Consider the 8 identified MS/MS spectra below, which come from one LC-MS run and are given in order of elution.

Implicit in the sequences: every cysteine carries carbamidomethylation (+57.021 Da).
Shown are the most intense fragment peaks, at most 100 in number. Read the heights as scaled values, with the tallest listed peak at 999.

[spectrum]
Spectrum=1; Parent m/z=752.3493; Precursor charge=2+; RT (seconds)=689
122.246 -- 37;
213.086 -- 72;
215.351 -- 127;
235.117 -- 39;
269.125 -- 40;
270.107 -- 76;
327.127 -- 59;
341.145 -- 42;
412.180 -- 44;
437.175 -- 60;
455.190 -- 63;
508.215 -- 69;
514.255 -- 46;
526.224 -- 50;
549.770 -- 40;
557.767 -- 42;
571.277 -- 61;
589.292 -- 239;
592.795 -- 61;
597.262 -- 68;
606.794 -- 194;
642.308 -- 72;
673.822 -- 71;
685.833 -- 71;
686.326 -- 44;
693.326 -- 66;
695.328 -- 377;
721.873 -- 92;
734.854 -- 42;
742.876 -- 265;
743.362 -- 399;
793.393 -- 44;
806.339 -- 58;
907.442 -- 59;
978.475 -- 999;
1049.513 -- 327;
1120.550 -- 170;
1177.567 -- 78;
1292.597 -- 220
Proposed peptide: GGPN[Deamidated]GAAPQRPHAASD (very high)
Calculated monoisotopic mass: 1502.6862 Da
Taxon: Frankia alni
Residues whose order the peaks leave open: P8-R10, P11-H12
Annotation:
597.262 → y6
978.475 → y9
1049.513 → y10
1120.550 → y11
1177.567 → y12
589.292 → y12^2+
1292.597 → y13
695.328 → y14^2+
327.127 → b4
455.190 → b6
526.224 → b7
907.442 → b10
571.277 → b12^2+
606.794 → b13^2+
642.308 → b14^2+
685.833 → b15^2+
686.326 → y14-H2O^2+
437.175 → b6-H2O
508.215 → b7-H2O
213.086 → internal PN[Deamidated]
235.117 → internal PH
270.107 → internal GPN[Deamidated]
341.145 → internal PN[Deamidated]GA
412.180 → internal PN[Deamidated]GAA

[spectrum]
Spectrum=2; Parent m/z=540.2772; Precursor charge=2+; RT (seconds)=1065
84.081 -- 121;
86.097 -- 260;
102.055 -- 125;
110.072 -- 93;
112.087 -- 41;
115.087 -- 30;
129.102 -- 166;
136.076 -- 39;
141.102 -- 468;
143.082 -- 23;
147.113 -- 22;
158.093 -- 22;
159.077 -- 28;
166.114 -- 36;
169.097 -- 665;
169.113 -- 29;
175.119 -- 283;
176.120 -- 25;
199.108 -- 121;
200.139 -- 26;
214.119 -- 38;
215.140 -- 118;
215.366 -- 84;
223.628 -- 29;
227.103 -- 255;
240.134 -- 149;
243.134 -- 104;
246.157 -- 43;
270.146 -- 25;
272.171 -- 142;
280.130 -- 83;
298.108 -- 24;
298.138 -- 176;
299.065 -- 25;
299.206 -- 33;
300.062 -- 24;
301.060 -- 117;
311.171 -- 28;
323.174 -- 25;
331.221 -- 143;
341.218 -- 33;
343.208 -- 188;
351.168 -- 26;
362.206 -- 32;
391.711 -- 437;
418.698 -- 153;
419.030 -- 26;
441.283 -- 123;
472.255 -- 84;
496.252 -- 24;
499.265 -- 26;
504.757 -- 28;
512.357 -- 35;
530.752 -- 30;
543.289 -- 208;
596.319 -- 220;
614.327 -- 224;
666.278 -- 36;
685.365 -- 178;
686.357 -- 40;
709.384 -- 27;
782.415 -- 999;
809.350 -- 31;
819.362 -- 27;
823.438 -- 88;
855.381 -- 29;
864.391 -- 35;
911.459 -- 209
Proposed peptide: APEPAAAEAPR (very high)
Calculated monoisotopic mass: 1078.5407 Da
Taxon: Frankia alni
Specificity: one end was not made by the enzyme
Residues whose order the peaks leave open: none
Annotation:
175.119 → y1
272.171 → y2
343.208 → y3
472.255 → y4
543.289 → y5
614.327 → y6
685.365 → y7
782.415 → y8
391.711 → y8^2+
911.459 → y9
504.757 → y10^2+
169.097 → b2
298.138 → b3
158.093 → y1-NH3
596.319 → y6-H2O
280.130 → b3-H2O
141.102 → a2
270.146 → a3
115.087 → internal AA-CO
143.082 → internal AA
199.108 → internal PE-CO
214.119 → internal AAA
227.103 → internal PE
240.134 → internal PAA
311.171 → internal PAAA
102.055 → imm. E
112.087 → imm. R-NH3
176.120 → y1 iso1

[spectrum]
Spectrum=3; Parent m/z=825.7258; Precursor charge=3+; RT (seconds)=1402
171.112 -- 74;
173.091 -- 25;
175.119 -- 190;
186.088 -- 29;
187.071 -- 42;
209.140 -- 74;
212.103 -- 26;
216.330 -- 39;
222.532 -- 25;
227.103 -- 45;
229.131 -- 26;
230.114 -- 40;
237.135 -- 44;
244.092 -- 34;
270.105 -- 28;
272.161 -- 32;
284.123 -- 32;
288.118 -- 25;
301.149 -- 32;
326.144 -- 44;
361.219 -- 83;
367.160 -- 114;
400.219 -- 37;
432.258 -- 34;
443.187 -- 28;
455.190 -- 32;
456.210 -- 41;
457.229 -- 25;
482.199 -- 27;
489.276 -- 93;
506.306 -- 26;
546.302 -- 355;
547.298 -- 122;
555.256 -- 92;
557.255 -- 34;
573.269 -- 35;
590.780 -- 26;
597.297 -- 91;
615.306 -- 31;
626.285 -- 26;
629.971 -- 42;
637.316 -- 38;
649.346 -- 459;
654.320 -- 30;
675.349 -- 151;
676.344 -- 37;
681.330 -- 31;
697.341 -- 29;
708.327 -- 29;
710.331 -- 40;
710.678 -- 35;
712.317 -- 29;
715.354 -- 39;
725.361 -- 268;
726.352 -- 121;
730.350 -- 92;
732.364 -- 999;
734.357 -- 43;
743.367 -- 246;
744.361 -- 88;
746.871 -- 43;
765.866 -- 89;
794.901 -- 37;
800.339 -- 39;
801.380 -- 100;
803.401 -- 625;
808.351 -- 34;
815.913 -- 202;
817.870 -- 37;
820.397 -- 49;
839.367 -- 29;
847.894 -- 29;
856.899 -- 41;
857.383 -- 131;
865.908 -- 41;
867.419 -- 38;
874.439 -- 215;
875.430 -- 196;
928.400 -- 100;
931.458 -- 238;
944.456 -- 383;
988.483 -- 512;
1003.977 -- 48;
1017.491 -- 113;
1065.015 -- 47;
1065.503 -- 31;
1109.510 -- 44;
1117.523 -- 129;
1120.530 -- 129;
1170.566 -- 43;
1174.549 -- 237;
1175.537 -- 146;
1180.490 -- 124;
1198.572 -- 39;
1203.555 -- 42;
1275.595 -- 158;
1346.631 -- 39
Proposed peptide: VATQGGTGAPEGTATGEGGAAGEGGASVR isolated at M+2 (very high)
Calculated monoisotopic mass: 2472.1477 Da
Taxon: Frankia alni
Residues whose order the peaks leave open: V1-A2, G5-T7, G8-A9, P10-T13, S27-V28
Annotation:
175.119 → y1
361.219 → y3
432.258 → y4
489.276 → y5
546.302 → y6
675.349 → y7
732.364 → y8
803.401 → y9
874.439 → y10
931.458 → y11
988.483 → y12
1117.523 → y13
1174.549 → y14
1275.595 → y15
1346.631 → y16
865.908 → y20^2+
171.112 → b2
272.161 → b3
400.219 → b4
615.306 → b7
743.367 → b9
1198.572 → b14
457.229 → y11-H2O^2+
856.899 → y20-H2O^2+
857.383 → y20-NH3^2+
597.297 → b7-H2O
654.320 → b8-H2O
725.361 → b9-H2O
726.352 → b9-NH3
1109.510 → b13-H2O
173.091 → internal AT
186.088 → internal QG
187.071 → internal EG
212.103 → internal TQ-H2O
227.103 → internal PE
230.114 → internal TQ
244.092 → internal GEG
284.123 → internal PEG
288.118 → internal EGT
301.149 → internal ATQ
456.210 → internal PEGTA
557.255 → internal PEGTAT

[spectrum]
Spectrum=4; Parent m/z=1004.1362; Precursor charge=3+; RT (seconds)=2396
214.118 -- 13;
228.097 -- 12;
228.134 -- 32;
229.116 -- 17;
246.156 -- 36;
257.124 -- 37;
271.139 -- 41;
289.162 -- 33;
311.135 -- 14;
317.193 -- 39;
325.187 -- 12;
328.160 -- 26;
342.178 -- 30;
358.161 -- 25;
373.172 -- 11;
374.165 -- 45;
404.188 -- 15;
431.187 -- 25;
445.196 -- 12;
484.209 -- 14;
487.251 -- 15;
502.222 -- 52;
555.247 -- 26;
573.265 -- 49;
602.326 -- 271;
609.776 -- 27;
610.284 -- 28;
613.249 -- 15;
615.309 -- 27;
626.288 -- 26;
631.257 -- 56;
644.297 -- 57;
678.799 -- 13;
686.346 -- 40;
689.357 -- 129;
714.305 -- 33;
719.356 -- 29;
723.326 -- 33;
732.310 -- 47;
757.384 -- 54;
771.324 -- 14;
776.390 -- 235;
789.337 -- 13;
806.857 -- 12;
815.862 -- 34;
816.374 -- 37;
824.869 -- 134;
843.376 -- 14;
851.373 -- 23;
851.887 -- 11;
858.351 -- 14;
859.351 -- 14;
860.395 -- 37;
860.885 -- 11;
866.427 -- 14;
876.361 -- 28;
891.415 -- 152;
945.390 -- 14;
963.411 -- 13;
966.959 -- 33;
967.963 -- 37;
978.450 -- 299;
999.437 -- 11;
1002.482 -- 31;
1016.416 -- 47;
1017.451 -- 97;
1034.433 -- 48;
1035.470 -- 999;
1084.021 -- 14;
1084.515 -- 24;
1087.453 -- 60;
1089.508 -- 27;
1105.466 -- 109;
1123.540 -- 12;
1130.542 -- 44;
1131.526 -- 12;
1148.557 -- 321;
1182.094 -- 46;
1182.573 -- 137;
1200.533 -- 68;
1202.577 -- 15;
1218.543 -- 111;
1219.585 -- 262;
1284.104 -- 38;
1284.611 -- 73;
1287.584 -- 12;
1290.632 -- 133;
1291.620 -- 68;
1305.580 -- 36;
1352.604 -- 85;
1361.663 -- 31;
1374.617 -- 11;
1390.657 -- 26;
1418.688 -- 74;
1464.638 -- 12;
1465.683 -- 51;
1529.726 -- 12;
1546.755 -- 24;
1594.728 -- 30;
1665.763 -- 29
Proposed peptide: LDESGETGSSAAISSAQGAAAIGSDSSPSTAAR isolated at M+1 (very high)
Calculated monoisotopic mass: 3008.3807 Da
Taxon: Frankia alni
Residues whose order the peaks leave open: L1-D2, S10-A11, S15-A16, P28-T30, A32-R33
Annotation:
246.156 → y2
317.193 → y3
602.326 → y6
689.357 → y7
776.390 → y8
891.415 → y9
978.450 → y10
1035.470 → y11
1148.557 → y12
1219.585 → y13
1290.632 → y14
1361.663 → y15
1418.688 → y16
1546.755 → y17
229.116 → b2
358.161 → b3
445.196 → b4
502.222 → b5
631.257 → b6
732.310 → b7
789.337 → b8
876.361 → b9
1034.433 → b11
1105.466 → b12
1218.543 → b13
1305.580 → b14
1017.451 → y11-H2O
1130.542 → y12-H2O
1131.526 → y12-NH3
1202.577 → y13-NH3
1529.726 → y17-NH3
484.209 → b5-H2O
613.249 → b6-H2O
714.305 → b7-H2O
771.324 → b8-H2O
858.351 → b9-H2O
945.390 → b10-H2O
1016.416 → b11-H2O
1087.453 → b12-H2O
1200.533 → b13-H2O
1287.584 → b14-H2O
1374.617 → b15-H2O
214.118 → internal AAA
257.124 → internal AQG
271.139 → internal GAAA
328.160 → internal AQGA
373.172 → internal IGSD
374.165 → internal SSAQ
859.351 → b9-H2O iso1

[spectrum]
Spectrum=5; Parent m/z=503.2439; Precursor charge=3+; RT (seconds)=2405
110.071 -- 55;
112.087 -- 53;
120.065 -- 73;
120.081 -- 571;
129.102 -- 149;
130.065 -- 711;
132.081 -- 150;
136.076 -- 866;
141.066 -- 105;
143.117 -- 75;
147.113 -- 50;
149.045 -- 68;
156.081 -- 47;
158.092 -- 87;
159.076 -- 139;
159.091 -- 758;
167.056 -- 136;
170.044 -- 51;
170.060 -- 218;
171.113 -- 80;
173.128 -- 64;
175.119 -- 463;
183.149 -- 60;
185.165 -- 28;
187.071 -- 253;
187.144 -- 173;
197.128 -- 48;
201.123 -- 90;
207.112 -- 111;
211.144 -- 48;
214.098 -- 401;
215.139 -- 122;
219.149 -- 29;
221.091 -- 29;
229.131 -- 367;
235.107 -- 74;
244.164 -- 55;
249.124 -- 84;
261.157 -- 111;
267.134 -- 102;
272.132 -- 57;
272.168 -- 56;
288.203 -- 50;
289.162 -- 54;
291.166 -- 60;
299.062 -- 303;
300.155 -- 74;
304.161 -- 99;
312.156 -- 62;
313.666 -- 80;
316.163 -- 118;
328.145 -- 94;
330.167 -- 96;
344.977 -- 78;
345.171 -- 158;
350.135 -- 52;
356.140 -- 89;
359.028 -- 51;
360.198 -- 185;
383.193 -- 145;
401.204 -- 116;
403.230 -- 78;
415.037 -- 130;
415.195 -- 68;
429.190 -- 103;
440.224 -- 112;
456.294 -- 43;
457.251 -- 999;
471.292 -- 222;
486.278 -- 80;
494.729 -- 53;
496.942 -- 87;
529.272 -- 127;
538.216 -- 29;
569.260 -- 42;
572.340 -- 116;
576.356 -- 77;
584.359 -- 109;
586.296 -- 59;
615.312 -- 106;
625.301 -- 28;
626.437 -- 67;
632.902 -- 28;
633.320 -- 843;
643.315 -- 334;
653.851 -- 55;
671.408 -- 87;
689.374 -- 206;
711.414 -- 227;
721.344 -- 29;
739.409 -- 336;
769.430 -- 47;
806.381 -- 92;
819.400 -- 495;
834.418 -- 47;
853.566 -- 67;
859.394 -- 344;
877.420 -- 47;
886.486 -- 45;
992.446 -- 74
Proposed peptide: ADLTIDAYGEPANR isolated at M+2 (high)
Calculated monoisotopic mass: 1504.7158 Da
Taxon: Frankia alni
Residues whose order the peaks leave open: A1-D2
Annotation:
175.119 → y1
289.162 → y2
360.198 → y3
457.251 → y4
229.131 → y4^2+
586.296 → y5
643.315 → y6
806.381 → y7
877.420 → y8
992.446 → y9
187.071 → b2
300.155 → b3
401.204 → b4
158.092 → y1-NH3
272.132 → y2-NH3
440.224 → y4-NH3
569.260 → y5-NH3
625.301 → y6-H2O
859.394 → y8-H2O
383.193 → b4-H2O
159.076 → a2
312.156 → internal DLT-H2O
330.167 → internal DLT
350.135 → internal DAY
112.087 → imm. R-NH3
136.076 → imm. Y

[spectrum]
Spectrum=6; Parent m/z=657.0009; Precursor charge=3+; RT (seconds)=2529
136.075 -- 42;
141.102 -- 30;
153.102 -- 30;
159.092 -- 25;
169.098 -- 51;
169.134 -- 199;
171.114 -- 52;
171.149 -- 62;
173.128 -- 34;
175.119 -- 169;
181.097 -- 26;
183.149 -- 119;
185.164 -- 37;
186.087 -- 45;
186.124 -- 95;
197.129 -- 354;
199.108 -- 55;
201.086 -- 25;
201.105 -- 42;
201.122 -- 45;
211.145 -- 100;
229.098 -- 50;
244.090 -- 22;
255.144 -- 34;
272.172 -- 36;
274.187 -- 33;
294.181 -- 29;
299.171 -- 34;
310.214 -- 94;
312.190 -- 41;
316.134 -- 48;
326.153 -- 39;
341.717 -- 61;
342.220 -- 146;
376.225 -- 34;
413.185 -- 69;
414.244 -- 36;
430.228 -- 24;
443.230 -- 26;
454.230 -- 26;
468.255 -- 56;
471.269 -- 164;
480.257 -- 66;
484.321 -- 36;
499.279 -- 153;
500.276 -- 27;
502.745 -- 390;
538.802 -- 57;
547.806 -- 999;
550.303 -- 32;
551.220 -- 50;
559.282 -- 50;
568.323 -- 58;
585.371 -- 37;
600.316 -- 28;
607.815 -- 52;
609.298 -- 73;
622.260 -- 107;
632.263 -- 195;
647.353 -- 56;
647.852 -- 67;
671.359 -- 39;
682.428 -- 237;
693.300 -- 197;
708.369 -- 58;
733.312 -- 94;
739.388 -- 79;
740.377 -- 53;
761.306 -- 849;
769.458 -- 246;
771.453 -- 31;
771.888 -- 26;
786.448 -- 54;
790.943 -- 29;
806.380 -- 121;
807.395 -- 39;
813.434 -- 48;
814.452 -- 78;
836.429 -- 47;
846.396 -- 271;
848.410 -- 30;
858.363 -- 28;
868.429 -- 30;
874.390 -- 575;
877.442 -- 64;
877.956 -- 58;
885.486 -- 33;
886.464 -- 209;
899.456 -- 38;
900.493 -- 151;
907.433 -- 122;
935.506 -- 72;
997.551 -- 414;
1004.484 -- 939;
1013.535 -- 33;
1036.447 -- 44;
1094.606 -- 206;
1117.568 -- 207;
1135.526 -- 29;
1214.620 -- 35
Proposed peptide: SREGSDEIPPMSPTVLPR isolated at M+1 (very high)
Calculated monoisotopic mass: 1966.9782 Da
Taxon: Frankia alni
Residues whose order the peaks leave open: S1-D6, V15-L16
Annotation:
175.119 → y1
272.172 → y2
484.321 → y4
585.371 → y5
682.428 → y6
341.717 → y6^2+
769.458 → y7
900.493 → y8
997.551 → y9
499.279 → y9^2+
1094.606 → y10
547.806 → y10^2+
632.263 → b6
761.306 → b7
874.390 → b8
255.144 → y2-NH3
376.225 → y7-H2O^2+
538.802 → y10-H2O^2+
733.312 → a7
846.396 → a8
171.114 → internal PT-CO
173.128 → internal TV-CO
181.097 → internal PT-H2O
183.149 → internal IP-CO
199.108 → internal PT
201.122 → internal TV
211.145 → internal IP
310.214 → internal VLP
316.134 → internal PMS
326.153 → internal PPM
413.185 → internal PPMS
342.220 → y6^2+ iso1

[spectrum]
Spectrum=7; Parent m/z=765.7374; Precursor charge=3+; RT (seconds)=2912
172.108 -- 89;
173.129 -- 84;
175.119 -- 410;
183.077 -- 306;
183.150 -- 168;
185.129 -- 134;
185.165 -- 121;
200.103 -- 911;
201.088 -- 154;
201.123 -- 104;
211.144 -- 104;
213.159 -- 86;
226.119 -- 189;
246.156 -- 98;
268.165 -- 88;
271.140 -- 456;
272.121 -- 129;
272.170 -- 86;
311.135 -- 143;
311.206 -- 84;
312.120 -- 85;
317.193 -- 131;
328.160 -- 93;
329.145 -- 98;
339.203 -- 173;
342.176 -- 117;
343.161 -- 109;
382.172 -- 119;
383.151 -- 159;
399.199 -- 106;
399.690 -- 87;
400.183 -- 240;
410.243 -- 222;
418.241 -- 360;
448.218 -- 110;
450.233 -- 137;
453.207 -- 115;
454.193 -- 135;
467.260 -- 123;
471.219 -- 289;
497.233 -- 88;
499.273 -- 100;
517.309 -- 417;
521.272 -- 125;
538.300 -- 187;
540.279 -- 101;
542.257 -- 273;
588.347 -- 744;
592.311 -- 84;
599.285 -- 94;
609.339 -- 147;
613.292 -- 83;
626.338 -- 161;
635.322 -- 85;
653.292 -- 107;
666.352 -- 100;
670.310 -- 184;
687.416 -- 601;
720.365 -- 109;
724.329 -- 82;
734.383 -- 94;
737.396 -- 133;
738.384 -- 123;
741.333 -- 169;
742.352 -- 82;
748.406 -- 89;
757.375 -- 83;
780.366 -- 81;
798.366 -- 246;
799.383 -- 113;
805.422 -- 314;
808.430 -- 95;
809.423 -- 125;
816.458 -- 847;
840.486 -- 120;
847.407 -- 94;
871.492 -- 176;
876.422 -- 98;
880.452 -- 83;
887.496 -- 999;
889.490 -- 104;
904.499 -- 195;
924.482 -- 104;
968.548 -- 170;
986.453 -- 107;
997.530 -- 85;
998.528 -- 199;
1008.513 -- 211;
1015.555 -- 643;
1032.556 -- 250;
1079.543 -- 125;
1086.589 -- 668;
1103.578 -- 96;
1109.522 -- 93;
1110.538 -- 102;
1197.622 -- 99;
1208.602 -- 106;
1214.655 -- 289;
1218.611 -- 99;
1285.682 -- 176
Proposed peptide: AQAEAAQAGPLAQAQAEVAVTAAR isolated at M+2 (very high)
Calculated monoisotopic mass: 2292.1822 Da
Taxon: Frankia alni
Residues whose order the peaks leave open: A1-Q2, A8-L11
Annotation:
175.119 → y1
246.156 → y2
317.193 → y3
418.241 → y4
517.309 → y5
588.347 → y6
687.416 → y7
816.458 → y8
887.496 → y9
1015.555 → y10
1086.589 → y11
1214.655 → y12
1285.682 → y13
200.103 → b2
271.140 → b3
400.183 → b4
471.219 → b5
542.257 → b6
670.310 → b7
1008.513 → b11
1079.543 → b12
998.528 → y10-NH3
499.273 → y10-H2O^2+
1197.622 → y12-NH3
183.077 → b2-NH3
382.172 → b4-H2O
453.207 → b5-H2O
454.193 → b5-NH3
653.292 → b7-NH3
724.329 → b8-NH3
780.366 → b9-H2O
172.108 → a2
173.129 → internal VT-CO
183.150 → internal PL-CO
185.129 → internal LA
201.088 → internal AE
201.123 → internal VT
211.144 → internal PL
226.119 → internal AGP
268.165 → internal GPL
311.135 → internal QAE-H2O
328.160 → internal QAQ
329.145 → internal QAE
339.203 → internal AGPL
342.176 → internal AAQA
343.161 → internal AEAA
399.199 → internal AQAQ
410.243 → internal PLAQ
609.339 → internal PLAQAQ

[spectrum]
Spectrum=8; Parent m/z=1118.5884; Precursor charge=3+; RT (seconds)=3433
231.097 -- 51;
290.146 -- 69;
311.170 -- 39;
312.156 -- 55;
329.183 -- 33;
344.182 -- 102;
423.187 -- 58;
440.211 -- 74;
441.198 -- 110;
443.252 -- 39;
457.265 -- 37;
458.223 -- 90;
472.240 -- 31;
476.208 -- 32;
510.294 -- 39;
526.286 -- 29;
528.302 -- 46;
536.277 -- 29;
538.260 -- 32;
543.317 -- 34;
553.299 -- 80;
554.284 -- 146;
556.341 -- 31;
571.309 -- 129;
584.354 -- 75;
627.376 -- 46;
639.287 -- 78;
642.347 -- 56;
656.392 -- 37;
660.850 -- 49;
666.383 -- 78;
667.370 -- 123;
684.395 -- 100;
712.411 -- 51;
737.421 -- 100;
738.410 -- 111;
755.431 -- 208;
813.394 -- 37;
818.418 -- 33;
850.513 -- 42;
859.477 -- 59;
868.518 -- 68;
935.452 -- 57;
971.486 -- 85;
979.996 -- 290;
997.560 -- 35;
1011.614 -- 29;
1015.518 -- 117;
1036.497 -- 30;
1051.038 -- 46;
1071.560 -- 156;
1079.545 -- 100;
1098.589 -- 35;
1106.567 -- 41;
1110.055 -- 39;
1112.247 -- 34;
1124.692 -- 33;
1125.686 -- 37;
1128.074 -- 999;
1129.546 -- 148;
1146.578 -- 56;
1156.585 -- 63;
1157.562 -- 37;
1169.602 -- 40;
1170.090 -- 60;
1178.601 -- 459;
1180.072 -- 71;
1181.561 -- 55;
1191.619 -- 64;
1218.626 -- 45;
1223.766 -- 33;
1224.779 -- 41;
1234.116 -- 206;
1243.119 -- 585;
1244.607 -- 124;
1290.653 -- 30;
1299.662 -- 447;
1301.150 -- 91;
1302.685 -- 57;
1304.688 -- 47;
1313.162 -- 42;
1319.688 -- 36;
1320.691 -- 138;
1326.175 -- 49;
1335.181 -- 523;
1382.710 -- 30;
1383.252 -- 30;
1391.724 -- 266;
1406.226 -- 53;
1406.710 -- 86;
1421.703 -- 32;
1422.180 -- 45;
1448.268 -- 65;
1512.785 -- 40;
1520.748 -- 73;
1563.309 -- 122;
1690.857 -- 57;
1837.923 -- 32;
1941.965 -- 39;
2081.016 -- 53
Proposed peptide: QVTELLAIETPGAAPPELSDLTYLPTRGEDR isolated at M+1 (very high)
Calculated monoisotopic mass: 3351.7198 Da
Taxon: Frankia alni
Residues whose order the peaks leave open: Q1-V2, P15-E17, L18-D20, L21-T22, Y23-R27, G28-E29, D30-R31
Annotation:
290.146 → y2
476.208 → y4
1106.567 → y9
1320.691 → y11
660.850 → y11^2+
818.418 → y14^2+
979.996 → y17^2+
1015.518 → y18^2+
1051.038 → y19^2+
1079.545 → y20^2+
1128.074 → y21^2+
1178.601 → y22^2+
1243.119 → y23^2+
1299.662 → y24^2+
1335.181 → y25^2+
1391.724 → y26^2+
1448.268 → y27^2+
1512.785 → y28^2+
1563.309 → y29^2+
329.183 → b3
458.223 → b4
571.309 → b5
684.395 → b6
755.431 → b7
868.518 → b8
997.560 → b9
813.394 → y7-NH3
1302.685 → y11-H2O
1941.965 → y17-NH3
971.486 → y17-NH3^2+
1169.602 → y22-H2O^2+
1170.090 → y22-NH3^2+
1234.116 → y23-H2O^2+
1290.653 → y24-H2O^2+
1326.175 → y25-H2O^2+
1382.710 → y26-H2O^2+
311.170 → b3-H2O
312.156 → b3-NH3
440.211 → b4-H2O
441.198 → b4-NH3
553.299 → b5-H2O
554.284 → b5-NH3
666.383 → b6-H2O
667.370 → b6-NH3
737.421 → b7-H2O
738.410 → b7-NH3
850.513 → b8-H2O
543.317 → a5
1112.247 → parent-H2O^3+
231.097 → internal TE
344.182 → internal TEL
443.252 → internal VTEL
457.265 → internal TELL

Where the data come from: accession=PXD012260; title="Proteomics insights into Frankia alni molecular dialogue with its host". The sample was obtained from Frankia alni ACN14a. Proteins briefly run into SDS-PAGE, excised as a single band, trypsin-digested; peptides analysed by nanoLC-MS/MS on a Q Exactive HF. The sample: strain: ACN14a. Protein cleavage by trypsin.